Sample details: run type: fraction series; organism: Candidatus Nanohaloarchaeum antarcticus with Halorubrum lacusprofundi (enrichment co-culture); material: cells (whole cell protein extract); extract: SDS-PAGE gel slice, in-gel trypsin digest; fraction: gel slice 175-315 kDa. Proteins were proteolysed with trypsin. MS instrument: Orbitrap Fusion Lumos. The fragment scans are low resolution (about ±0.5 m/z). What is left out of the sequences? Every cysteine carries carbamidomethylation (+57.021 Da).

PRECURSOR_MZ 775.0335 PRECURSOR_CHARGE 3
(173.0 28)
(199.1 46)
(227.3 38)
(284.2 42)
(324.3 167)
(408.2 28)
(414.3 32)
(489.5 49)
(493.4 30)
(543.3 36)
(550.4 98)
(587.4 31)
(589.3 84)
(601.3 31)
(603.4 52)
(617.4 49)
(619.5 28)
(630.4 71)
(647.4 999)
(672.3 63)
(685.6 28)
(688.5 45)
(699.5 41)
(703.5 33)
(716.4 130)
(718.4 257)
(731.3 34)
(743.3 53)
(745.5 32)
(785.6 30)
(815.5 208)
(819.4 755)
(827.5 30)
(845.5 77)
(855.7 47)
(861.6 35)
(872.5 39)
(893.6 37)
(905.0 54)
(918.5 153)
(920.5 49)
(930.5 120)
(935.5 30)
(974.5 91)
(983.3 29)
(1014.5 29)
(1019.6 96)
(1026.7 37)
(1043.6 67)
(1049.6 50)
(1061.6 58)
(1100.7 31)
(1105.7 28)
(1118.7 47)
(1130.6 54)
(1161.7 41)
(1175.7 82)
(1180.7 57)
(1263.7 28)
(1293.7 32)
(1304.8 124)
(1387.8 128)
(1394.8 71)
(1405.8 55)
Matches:
* ILFDQVEESGGETVTAPGASCR, 99%
Mods: only the fixed ones; Elemental formula: C97H155N27O37S; Theoretical neutral mass: 2322.0798 Da; Error: -0.5 ppm; Share of listed intensity explained: 70%; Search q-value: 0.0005; Neutral mass: 2322.079 Da
Fragment ions:
(173.0 28) [?]
(199.1 46) [?]
(227.3 38) [b2]
(284.2 42) [?]
(324.3 167) [y6++]
(408.2 28) [?]
(414.3 32) [?]
(489.5 49) [b4]
(493.4 30) [y4]
(543.3 36) [?]
(550.4 98) [y5]
(587.4 31) [?]
(589.3 84) [?]
(601.3 31) [?]
(603.4 52) [y12++]
(617.4 49) [b5]
(619.5 28) [?]
(630.4 71) [y6-NH3]
(647.4 999) [y6]
(672.3 63) [?]
(685.6 28) [?]
(688.5 45) [a6]
(699.5 41) [b6-NH3]
(703.5 33) [b13++]
(716.4 130) [b6]
(718.4 257) [y7]
(731.3 34) [?]
(743.3 53) [?]
(745.5 32) [?]
(785.6 30) [?]
(815.5 208) [?]
(819.4 755) [y8]
(827.5 30) [b7-H2O]
(845.5 77) [b7]
(855.7 47) [?]
(861.6 35) [?]
(872.5 39) [?]
(893.6 37) [?]
(905.0 54) [?]
(918.5 153) [y9]
(920.5 49) [?]
(930.5 120) [?]
(935.5 30) [?]
(974.5 91) [b8]
(983.3 29) [?]
(1014.5 29) [?]
(1019.6 96) [y10]
(1026.7 37) [?]
(1043.6 67) [b9-H2O]
(1049.6 50) [?]
(1061.6 58) [b9]
(1100.7 31) [?]
(1105.7 28) [y21++]
(1118.7 47) [b10]
(1130.6 54) [y11-H2O]
(1161.7 41) [?]
(1175.7 82) [b11]
(1180.7 57) [?]
(1263.7 28) [?]
(1293.7 32) [?]
(1304.8 124) [b12]
(1387.8 128) [b13-H2O]
(1394.8 71) [?]
(1405.8 55) [b13]